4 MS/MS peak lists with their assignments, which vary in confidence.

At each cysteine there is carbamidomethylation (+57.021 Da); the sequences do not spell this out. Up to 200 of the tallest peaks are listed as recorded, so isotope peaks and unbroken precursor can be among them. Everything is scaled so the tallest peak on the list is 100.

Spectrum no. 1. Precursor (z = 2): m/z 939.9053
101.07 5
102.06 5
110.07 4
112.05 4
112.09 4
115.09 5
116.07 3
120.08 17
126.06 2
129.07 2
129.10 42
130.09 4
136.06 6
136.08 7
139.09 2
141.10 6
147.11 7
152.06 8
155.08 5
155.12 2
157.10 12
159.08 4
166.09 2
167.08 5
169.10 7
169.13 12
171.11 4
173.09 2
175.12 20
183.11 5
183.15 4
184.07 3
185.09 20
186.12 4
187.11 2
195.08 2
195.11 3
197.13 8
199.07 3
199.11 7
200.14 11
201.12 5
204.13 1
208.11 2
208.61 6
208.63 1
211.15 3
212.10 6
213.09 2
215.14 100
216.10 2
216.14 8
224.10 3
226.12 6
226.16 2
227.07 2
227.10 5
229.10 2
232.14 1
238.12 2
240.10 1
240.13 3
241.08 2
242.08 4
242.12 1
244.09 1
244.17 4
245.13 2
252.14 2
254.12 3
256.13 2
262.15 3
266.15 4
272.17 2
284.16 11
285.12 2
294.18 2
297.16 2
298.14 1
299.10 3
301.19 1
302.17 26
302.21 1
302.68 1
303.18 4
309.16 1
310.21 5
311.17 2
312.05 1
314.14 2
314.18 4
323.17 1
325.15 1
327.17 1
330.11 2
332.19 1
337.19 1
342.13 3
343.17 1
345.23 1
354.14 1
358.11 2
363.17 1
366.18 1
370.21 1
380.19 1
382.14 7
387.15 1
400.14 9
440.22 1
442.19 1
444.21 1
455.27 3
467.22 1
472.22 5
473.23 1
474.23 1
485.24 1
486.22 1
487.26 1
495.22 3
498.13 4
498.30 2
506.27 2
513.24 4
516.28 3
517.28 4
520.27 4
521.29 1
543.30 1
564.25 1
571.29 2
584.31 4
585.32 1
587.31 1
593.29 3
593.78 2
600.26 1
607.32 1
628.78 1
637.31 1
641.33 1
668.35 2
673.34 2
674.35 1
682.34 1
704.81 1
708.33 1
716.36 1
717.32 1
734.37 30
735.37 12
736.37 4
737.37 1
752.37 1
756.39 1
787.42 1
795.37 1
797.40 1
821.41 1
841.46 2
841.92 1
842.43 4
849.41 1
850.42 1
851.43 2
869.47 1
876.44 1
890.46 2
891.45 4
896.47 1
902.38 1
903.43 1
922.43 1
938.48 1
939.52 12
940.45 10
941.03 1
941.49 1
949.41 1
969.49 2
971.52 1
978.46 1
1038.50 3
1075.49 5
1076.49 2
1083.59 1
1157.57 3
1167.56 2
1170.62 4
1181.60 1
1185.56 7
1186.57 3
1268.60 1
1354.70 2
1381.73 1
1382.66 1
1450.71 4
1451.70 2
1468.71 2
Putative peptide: TGS(ph)GDLSGGVRSFPVS(ph)PV
Conf.: 0.45
Close rivals: TGS(ph)GDLSGGVRS(ph)FPVSPV [0.35]; TGS(ph)GDLS(ph)GGVRSFPVSPV [0.05]
Positional isomers that this scan does not fully resolve.
Protein match: Uncharacterized protein (NCU04227, Q1K6U6) | Taxon: Neurospora crassa
Fragment assignments (top candidate): 215.14: y2, 382.14: y3, 1268.60: y12, 159.08: b2, 498.13: b5, 197.13: y2-H2O, 284.16: y3-H3PO4, 1083.59: y11-H3PO4, 1170.62: y12-H3PO4, 682.34: y13-H2O 2+, 285.12: b4-H3PO4, 400.14: b5-H3PO4, 513.24: b6-H3PO4, 600.26: b7-H3PO4, 969.49: b11-H3PO4, 485.24: b11-H3PO4 2+, 112.09: imm R-NH3, 120.08: imm F, 216.14: y2 iso1

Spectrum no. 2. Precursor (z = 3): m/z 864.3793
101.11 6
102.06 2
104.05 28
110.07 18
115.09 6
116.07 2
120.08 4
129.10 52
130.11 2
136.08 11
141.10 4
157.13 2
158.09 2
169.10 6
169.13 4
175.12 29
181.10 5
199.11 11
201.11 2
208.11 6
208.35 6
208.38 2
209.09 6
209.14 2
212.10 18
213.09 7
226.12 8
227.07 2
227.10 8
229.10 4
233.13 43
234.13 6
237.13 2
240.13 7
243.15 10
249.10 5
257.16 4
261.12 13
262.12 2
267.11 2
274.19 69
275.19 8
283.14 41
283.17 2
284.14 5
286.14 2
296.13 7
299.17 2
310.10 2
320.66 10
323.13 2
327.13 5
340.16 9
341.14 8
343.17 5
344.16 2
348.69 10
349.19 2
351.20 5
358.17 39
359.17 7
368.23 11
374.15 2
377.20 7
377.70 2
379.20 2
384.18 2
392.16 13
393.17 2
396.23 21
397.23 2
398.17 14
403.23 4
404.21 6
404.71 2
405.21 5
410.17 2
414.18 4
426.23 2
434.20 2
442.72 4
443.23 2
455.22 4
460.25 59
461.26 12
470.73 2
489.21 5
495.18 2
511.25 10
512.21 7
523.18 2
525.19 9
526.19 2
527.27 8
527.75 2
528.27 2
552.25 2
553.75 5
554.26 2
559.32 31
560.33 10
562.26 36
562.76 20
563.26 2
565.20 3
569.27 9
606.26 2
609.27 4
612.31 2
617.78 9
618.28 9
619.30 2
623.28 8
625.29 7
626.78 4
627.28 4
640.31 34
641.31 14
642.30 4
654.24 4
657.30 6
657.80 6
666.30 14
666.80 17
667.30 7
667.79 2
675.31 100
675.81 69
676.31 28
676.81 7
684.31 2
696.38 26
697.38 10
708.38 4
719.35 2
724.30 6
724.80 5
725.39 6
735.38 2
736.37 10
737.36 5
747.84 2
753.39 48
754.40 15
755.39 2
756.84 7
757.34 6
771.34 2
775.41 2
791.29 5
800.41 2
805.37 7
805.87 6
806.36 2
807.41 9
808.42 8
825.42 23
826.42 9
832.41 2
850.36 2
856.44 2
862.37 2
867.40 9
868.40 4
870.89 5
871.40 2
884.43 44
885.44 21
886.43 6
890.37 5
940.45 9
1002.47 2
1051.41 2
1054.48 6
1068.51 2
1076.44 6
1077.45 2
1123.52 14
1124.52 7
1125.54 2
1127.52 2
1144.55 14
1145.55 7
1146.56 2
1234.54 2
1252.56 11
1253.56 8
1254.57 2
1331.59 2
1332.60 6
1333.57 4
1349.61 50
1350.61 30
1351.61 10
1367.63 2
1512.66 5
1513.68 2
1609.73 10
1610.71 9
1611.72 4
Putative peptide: KNDPNAIMPYPES(ph)NDEHVGEVR
Conf.: 0.99
Close rivals: none in contention
Theoretical neutral mass: 2590.1159 Da | Mass error: +0.1 ppm | Cleavages seen: 16 of 21 | Protein match: N amino acid transport system protein (mtr, P38680) | Taxon: Neurospora crassa
Fragment assignments: 175.12: y1, 274.19: y2, 403.23: y3, 460.25: y4, 559.32: y5, 696.38: y6, 348.69: y6 2+, 825.42: y7, 940.45: y8, 470.73: y8 2+, 527.75: y9 2+, 724.30: y12 2+, 243.15: b2, 358.17: b3, 569.27: b5, 640.31: b6, 320.66: b6 2+, 753.39: b7, 377.20: b7 2+, 884.43: b8, 442.72: b8 2+, 1144.55: b10, 158.09: y1-NH3, 257.16: y2-NH3, 807.41: y7-H2O, 404.21: y7-H2O 2+, 1123.52: y10-H3PO4, 562.26: y10-H3PO4 2+, 1252.56: y11-H3PO4, 626.78: y11-H3PO4 2+, 1349.61: y12-H3PO4, 675.31: y12-H3PO4 2+, 756.84: y13-H3PO4 2+, 1609.73: y14-H3PO4, 805.37: y14-H3PO4 2+, 870.89: y15-H3PO4 2+, 226.12: b2-NH3, 340.16: b3-H2O, 341.14: b3-NH3, 552.25: b5-NH3, 623.28: b6-NH3, 735.38: b7-H2O, 736.37: b7-NH3, 867.40: b8-NH3, 434.20: b8-NH3 2+, 1127.52: b10-NH3, 101.11: a1, 612.31: a6, 725.39: a7, 856.44: a8, 199.11: int. PE-CO, 201.11: int. MP-CO, 209.09: int. PE-H2O, 209.14: int. HV-CO, 212.10: int. PN, 213.09: int. DP, 227.10: int. PE, 229.10: int. MP, 233.13: int. PY-CO, 237.13: int. HV, 249.10: int. EH-H2O, 261.12: int. PY, 267.11: int. EH, 283.14: int. PNA, 286.14: int. VGE, 299.17: int. NAI, 327.13: int. NDP, 392.16: int. MPY, 396.23: int. PNAI, 398.17: int. DPNA, 527.27: int. PNAIM, 102.06: imm E, 104.05: imm M, 110.07: imm H, 136.08: imm Y, 234.13: int. PY-CO iso1, 262.12: int. PY iso1, 275.19: y2 iso1, 284.14: int. PNA iso1, 349.19: y6 2+ iso1, 359.17: b3 iso1, 377.70: b7 2+ iso1, 393.17: int. MPY iso1, 397.23: int. PNAI iso1, 404.71: y7-H2O 2+ iso1, 443.23: b8 2+ iso1, 461.26: y4 iso1, 528.27: int. PNAIM iso1, 560.33: y5 iso1, 562.76: y10-H3PO4 2+ iso1, 563.26: y10-H3PO4 2+ iso2, 627.28: y11-H3PO4 2+ iso1, 641.31: b6 iso1, 675.81: y12-H3PO4 2+ iso1, 676.31: y12-H3PO4 2+ iso2, 676.81: y12-H3PO4 2+ iso3, 697.38: y6 iso1, 724.80: y12 2+ iso1, 737.36: b7-NH3 iso1, 754.40: b7 iso1, 755.39: b7 iso2, 757.34: y13-H3PO4 2+ iso1, 805.87: y14-H3PO4 2+ iso1, 806.36: y14-H3PO4 2+ iso2, 826.42: y7 iso1, 868.40: b8-NH3 iso1, 885.44: b8 iso1, 886.43: b8 iso2, 1124.52: y10-H3PO4 iso1, 1145.55: b10 iso1, 1146.56: b10 iso2, 1253.56: y11-H3PO4 iso1, 1254.57: y11-H3PO4 iso2, 1350.61: y12-H3PO4 iso1, 1351.61: y12-H3PO4 iso2

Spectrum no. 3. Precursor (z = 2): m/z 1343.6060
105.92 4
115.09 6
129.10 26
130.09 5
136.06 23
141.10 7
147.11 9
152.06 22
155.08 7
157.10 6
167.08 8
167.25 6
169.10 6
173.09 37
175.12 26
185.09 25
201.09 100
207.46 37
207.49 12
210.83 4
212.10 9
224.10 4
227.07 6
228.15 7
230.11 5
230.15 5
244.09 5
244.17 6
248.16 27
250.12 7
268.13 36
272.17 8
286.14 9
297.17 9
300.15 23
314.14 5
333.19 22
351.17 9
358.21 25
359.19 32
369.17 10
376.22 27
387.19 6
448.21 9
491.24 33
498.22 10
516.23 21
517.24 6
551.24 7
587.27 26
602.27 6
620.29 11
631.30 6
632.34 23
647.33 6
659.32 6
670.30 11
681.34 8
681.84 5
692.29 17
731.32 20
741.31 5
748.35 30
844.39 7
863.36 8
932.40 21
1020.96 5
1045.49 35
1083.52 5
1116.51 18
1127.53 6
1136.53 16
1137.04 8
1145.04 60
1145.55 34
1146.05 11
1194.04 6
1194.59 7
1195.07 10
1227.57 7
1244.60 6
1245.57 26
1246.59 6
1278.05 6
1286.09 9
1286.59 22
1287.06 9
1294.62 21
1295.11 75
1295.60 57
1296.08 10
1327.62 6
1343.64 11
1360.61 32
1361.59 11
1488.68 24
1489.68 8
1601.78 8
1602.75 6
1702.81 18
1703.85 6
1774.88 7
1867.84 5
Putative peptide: AEVPSTTEATLKDEALS(ph)DQEDQTK
Conf.: 0.99
Close rivals: none in contention
Theoretical neutral mass: 2685.1906 Da | Mass error: +2.5 ppm | Cleavages seen: 9 of 23 | Protein match: AMP-activated protein kinase glycogen-binding domain-containing protein (NCU06247, Q7SBR0) | Taxon: Neurospora crassa
Fragment assignments: 147.11: y1, 248.16: y2, 376.22: y3, 491.24: y4, 620.29: y5, 748.35: y6, 863.36: y7, 1194.04: y21 2+, 201.09: b2, 300.15: b3, 129.10: y1-H2O, 130.09: y1-NH3, 230.15: y2-H2O, 358.21: y3-H2O, 359.19: y3-NH3, 602.27: y5-H2O, 731.32: y6-NH3, 932.40: y8-H3PO4, 1045.49: y9-H3PO4, 1116.51: y10-H3PO4, 1245.57: y11-H3PO4, 1488.68: y13-H3PO4, 1601.78: y14-H3PO4, 1702.81: y15-H3PO4, 1145.04: y21-H3PO4 2+, 173.09: a2, 1294.62: parent-H3PO4 2+, 157.10: int. PS-CO, 167.08: int. PS-H2O, 185.09: int. PS, 212.10: int. QT-H2O, 230.11: int. QT, 244.09: int. DQ, 268.13: int. PST-H2O, 286.14: int. PST, 387.19: int. PSTT, 516.23: int. PSTTE, 587.27: int. PSTTEA, 517.24: int. PSTTE iso1, 1145.55: y21-H3PO4 2+ iso1, 1146.05: y21-H3PO4 2+ iso2, 1489.68: y13-H3PO4 iso1

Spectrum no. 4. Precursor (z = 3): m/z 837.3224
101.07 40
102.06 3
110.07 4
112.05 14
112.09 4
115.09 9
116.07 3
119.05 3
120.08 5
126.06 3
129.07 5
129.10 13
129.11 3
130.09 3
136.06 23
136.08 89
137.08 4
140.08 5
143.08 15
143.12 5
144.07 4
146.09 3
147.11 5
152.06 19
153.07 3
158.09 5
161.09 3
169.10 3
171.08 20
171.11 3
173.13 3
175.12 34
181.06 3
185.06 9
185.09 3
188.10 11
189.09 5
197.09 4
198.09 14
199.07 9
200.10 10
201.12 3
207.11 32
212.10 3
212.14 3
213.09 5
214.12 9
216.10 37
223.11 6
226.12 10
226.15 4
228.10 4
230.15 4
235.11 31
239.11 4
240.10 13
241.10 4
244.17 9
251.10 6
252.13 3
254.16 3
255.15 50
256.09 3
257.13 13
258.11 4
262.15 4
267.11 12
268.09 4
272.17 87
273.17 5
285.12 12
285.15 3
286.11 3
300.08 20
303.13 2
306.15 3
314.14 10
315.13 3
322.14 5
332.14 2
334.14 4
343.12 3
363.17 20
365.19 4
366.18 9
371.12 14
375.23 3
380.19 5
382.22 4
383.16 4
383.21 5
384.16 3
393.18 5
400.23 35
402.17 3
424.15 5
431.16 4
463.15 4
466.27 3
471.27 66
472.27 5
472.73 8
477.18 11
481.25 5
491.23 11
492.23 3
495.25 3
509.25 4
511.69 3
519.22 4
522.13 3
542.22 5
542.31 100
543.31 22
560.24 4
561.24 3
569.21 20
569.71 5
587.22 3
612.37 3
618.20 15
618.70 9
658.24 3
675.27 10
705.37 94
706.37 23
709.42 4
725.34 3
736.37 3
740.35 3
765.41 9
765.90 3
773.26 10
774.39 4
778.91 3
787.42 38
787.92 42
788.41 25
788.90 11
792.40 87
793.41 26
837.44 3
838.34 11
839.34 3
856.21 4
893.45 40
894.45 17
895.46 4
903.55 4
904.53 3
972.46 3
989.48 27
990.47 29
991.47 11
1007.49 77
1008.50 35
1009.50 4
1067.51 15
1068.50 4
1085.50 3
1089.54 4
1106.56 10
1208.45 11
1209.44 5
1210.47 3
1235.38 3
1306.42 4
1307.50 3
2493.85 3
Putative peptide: YAQQS(ph)DYDS(ph)DAVNTSYAAQPR
Conf.: 0.80
Close rivals: YAQQS(ph)DY(ph)DSDAVNTSYAAQPR [0.15]
Positional isomers that this scan does not fully resolve.
Protein match: Uncharacterized protein (NCU16972, V5IM67) | Taxon: Neurospora crassa
Fragment assignments (top candidate): 175.12: y1, 272.17: y2, 400.23: y3, 471.27: y4, 542.31: y5, 705.37: y6, 792.40: y7, 893.45: y8, 1007.49: y9, 1106.56: y10, 235.11: b2, 363.17: b3, 491.23: b4, 773.26: b6, 158.09: y1-NH3, 254.16: y2-H2O, 255.15: y2-NH3, 382.22: y3-H2O, 383.21: y3-NH3, 774.39: y7-H2O, 989.48: y9-H2O, 990.47: y9-NH3, 495.25: y9-H2O 2+, 1089.54: y10-NH3, 560.24: b5-H3PO4, 675.27: b6-H3PO4, 1306.42: b11-H3PO4, 207.11: a2, 115.09: int. AA-CO, 143.08: int. AA, 143.12: int. AV-CO, 161.09: int. TS-CO, 171.08: int. TS-H2O, 171.11: int. AV, 188.10: int. NT-CO, 189.09: int. TS, 198.09: int. NT-H2O, 200.10: int. AQ, 214.12: int. VN, 216.10: int. NT, 223.11: int. SY-CO, 226.12: int. QP, 251.10: int. SY, 257.13: int. QQ, 285.12: int. NTS-H2O, 285.15: int. AVN, 303.13: int. NTS, 306.15: int. YAA, 322.14: int. SYA, 393.18: int. SYAA, 101.07: imm Q, 112.09: imm R-NH3, 129.11: imm R, 136.08: imm Y, 137.08: imm Y iso1, 273.17: y2 iso1, 472.27: y4 iso1, 543.31: y5 iso1, 561.24: b5-H3PO4 iso1, 706.37: y6 iso1, 793.41: y7 iso1, 894.45: y8 iso1, 895.46: y8 iso2, 991.47: y9-NH3 iso1, 1008.50: y9 iso1, 1009.50: y9 iso2

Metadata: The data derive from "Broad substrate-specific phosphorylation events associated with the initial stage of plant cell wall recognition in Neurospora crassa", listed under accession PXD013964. Source species: Neurospora crassa. The peptides result from digestion with trypsin. The experiment used Q Exactive as its mass spectrometer.